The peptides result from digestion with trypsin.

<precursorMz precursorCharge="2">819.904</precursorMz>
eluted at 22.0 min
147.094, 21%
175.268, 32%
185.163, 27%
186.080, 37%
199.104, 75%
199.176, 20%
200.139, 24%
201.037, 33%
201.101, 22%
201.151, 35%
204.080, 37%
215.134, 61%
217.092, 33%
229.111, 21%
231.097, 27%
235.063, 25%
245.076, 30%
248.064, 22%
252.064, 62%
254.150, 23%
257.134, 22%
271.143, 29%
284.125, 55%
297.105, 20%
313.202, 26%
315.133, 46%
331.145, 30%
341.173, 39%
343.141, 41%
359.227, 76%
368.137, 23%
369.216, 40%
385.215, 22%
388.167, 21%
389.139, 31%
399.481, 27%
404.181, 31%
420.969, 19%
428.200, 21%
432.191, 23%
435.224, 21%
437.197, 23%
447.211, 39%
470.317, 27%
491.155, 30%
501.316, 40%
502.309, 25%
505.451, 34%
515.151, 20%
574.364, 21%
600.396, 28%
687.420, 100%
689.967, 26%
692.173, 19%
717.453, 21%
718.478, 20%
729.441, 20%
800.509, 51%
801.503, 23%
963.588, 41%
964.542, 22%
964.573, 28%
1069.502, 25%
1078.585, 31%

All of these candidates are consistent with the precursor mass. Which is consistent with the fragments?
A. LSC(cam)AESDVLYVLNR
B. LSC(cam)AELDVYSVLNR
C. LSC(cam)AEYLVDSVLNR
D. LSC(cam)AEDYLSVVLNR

D fits best. Compare the matched b and y ions: 3 for A, 3 for B, 3 for C and 7 for D.

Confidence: very strong, 99%
What each peak is:
- y6, 687.42
- y7, 800.51
- b3-H2O, 343.14
- y8, 963.59
- y4, 501.32
- y9, 1078.59
- y5, 600.40
- b4, 432.19
- y7 isotope, 801.50
- y3-NH3, 385.22